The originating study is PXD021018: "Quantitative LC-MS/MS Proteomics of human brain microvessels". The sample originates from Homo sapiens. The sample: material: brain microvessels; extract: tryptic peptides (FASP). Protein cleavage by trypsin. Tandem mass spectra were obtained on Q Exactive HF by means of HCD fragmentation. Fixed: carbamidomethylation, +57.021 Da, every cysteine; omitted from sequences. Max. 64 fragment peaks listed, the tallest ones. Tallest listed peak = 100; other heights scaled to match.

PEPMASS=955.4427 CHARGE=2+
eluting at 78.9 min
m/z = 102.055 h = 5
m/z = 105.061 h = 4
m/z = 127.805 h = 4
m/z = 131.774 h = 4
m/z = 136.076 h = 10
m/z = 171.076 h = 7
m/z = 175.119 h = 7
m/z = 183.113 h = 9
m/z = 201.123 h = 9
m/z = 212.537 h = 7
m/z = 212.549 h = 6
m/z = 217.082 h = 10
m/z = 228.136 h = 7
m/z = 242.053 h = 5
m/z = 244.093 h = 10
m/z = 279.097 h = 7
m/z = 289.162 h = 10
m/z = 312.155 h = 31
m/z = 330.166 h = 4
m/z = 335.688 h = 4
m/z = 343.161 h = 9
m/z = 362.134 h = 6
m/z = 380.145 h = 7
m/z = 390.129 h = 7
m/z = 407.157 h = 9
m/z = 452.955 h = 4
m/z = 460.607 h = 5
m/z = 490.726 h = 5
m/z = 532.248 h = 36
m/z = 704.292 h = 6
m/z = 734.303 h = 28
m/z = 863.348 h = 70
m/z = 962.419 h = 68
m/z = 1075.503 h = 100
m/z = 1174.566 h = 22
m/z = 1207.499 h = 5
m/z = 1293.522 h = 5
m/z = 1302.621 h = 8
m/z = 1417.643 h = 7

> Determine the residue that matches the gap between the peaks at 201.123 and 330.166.
The interval measures 129.043 and matches glutamate (E), residue mass 129.043.

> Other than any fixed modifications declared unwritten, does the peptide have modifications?
None to report.

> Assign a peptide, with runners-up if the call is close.
1. LSEYDQVLVESDNENR, probability 0.99

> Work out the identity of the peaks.
102.055  E immonium
136.076  Y immonium
175.119  y1
183.113  b2-H2O
201.123  b2
217.082  internal-SE
228.136  internal-QV
244.093  internal-DQ
279.097  internal-YD
289.162  y2
312.155  b3-H2O
330.166  b3
343.161  internal-DQV
362.134  internal-SEY-H2O
380.145  internal-SEY
407.157  internal-YDQ
532.248  y4
734.303  y6
863.348  y7
962.419  y8
1075.503  y9
1174.566  y10
1302.621  y11
1417.643  y12

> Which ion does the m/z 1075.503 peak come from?
What appears at m/z 1075.503 is y9, namely the last 9 residues (LVESDNENR), charge 1+.

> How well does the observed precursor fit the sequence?
Using the theoretical m/z of 955.4423, one obtains an error of +0.4 ppm.